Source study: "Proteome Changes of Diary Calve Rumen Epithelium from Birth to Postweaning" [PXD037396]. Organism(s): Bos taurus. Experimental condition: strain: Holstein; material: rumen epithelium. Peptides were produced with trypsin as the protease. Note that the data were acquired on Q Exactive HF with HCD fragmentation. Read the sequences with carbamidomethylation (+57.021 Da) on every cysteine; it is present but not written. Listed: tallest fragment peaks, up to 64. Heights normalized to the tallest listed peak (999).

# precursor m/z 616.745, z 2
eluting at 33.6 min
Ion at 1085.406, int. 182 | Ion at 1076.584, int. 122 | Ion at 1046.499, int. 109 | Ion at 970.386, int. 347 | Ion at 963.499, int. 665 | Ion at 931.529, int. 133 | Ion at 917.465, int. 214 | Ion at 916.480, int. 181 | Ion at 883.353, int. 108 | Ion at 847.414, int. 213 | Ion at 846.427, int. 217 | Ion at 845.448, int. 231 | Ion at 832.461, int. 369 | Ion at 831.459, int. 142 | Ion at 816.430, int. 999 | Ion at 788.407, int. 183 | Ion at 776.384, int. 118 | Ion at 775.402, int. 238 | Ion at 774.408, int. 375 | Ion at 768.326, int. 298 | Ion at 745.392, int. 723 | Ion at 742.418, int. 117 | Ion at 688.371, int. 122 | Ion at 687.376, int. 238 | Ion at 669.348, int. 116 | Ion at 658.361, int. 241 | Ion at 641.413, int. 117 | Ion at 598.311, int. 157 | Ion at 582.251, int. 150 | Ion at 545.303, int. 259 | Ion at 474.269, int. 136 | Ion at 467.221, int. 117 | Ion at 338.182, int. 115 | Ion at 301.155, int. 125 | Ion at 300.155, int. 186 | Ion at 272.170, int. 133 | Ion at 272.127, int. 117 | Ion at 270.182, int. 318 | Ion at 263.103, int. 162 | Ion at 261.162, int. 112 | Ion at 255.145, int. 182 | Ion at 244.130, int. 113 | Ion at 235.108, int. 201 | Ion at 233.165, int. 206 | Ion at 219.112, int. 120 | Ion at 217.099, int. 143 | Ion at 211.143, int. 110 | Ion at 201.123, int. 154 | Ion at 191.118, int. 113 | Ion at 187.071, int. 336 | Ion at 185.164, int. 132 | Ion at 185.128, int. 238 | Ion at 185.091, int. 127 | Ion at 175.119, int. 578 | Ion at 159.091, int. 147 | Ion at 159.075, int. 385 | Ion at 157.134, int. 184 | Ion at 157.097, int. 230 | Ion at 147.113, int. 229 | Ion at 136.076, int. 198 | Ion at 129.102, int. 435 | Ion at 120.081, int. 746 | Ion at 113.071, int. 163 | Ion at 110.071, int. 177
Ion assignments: 175.119: y1 | 338.182: y2 | 467.221: y3 | 582.251: y4 | 768.326: y5 | 883.353: y6 | 970.386: y7 | 1085.406: y8 | 263.103: b2 | 235.108: a2 | 120.081: Imm-F | 136.076: Imm-Y | 159.091: Imm-W
Candidates: {"FDSDWDEYR": "confident"}
Formula: C55H69N13O20; Calculated monoisotopic mass: 1231.4782 Da; Intensity explained: 23%; Residues whose order the peaks leave open: none